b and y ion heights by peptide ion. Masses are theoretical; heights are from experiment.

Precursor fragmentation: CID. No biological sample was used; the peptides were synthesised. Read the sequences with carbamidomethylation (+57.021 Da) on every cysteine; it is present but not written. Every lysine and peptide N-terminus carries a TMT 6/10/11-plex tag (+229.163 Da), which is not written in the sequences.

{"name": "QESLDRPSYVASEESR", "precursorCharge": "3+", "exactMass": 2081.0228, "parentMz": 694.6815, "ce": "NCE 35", "mzs": [262.151, 358.229, 391.194, 479.761, 487.271, 520.236, 562.765, 571.804, 574.303, 607.268, 640.815, 653.335, 678.305, 687.387, 702.870, 738.388, 777.374, 781.904, 798.387, 802.414, 846.426, 862.908, 910.947, 940.437, 954.463, 958.516, 1027.469, 1124.522], "intensities": [0.250, 0.040, 0.070, 0.170, 0.110, 0.020, 0.020, 0.010, 0.040, 0.040, 0.540, 0.060, 0.090, 0.030, 0.050, 0.040, 0.060, 0.070, 0.070, 0.310, 0.330, 0.030, 1.000, 0.040, 0.130, 0.020, 0.010, 0.160], "assignment": ["y2", "b1", "y3", "b6^2+", "b2", "y4", "y10^2+", "b8^2+", "b3", "y5", "y11^2+", "b9^2+", "y6", "b4", "b10^2+", "b11^2+", "y7", "b12^2+", "y14^2+", "b5", "b13^2+", "y15^2+", "b14^2+", "y8", "b15^2+", "b6", "y9", "y10"]}

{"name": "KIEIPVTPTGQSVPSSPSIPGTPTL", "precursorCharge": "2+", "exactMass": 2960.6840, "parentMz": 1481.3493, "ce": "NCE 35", "mzs": [585.324, 587.428, 698.408, 700.512, 829.555, 855.514, 882.493, 905.048, 942.639, 969.525, 997.090, 1039.692, 1040.606, 1132.649, 1138.760, 1153.610, 1189.191, 1239.808, 1252.678, 1266.228, 1316.752, 1415.802, 1437.908, 1494.930, 1622.988, 1710.020, 1722.891, 1809.089, 1823.938, 1993.173], "intensities": [0.430, 0.080, 0.030, 0.050, 0.260, 0.050, 0.110, 0.140, 0.510, 0.020, 0.020, 0.020, 0.040, 0.040, 0.260, 0.290, 0.100, 0.300, 0.020, 0.010, 0.070, 0.020, 0.040, 0.030, 0.110, 0.110, 0.060, 1.000, 0.030, 0.050], "assignment": ["y6", "b1", "y7", "b2", "b3", "b12^2+", "y9", "b13^2+", "b4", "y10", "b15^2+", "b5", "b16^2+", "b18^2+", "b6", "y12", "b19^2+", "b7", "y13", "b21^2+", "b22^2+", "b24^2+", "b9", "b10", "b11", "b12", "y18", "b13", "y19", "b15"]}

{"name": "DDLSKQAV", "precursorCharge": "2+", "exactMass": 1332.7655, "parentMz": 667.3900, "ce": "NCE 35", "mzs": [345.197, 460.224, 495.295, 509.303, 573.308, 608.851, 660.340, 674.440, 761.472, 874.556, 989.583, 1017.598], "intensities": [0.253, 0.956, 0.110, 0.374, 1.000, 0.791, 0.055, 0.077, 0.231, 0.747, 0.286, 0.033], "assignment": ["b1", "b2", "y7^2+", "b5^2+", "b3", "b7^2+", "b4", "y4", "y5", "y6", "y7", "b5"]}

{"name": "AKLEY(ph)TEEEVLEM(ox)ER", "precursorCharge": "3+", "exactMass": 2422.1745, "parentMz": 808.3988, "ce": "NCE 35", "mzs": [301.207, 304.162, 329.736, 347.165, 386.278, 396.700, 451.197, 461.221, 525.742, 572.314, 580.240, 590.264, 622.838, 640.787, 658.465, 687.360, 693.324, 751.881, 762.302, 771.549, 792.392, 816.402, 826.823, 865.936, 883.366, 900.592, 921.435, 922.478, 987.000, 1050.477, 1060.517, 1061.995, 1125.039, 1143.622, 1179.520, 1244.669, 1280.568, 1373.712, 1523.597, 1765.724], "intensities": [0.080, 0.020, 0.200, 0.010, 0.140, 0.020, 0.680, 0.010, 0.020, 0.220, 0.190, 0.040, 0.160, 0.030, 0.090, 0.450, 0.280, 0.870, 0.160, 0.220, 0.320, 0.910, 0.070, 1.000, 0.040, 0.060, 0.180, 0.570, 0.350, 0.190, 0.090, 0.100, 0.200, 0.050, 0.080, 0.020, 0.050, 0.030, 0.040, 0.020], "assignment": ["b1", "y2", "b2^2+", "y5^2+", "b3^2+", "y6^2+", "y3", "y7^2+", "y8^2+", "b5^2+", "y4", "y9^2+", "b6^2+", "y10^2+", "b2", "b7^2+", "y5", "b8^2+", "y11^2+", "b3", "y6", "b9^2+", "y12^2+", "b10^2+", "y13^2+", "b4", "y7", "b11^2+", "b12^2+", "y8", "b13^2+", "y14^2+", "b14^2+", "b5", "y9", "b6", "y10", "b7", "y11", "y13"]}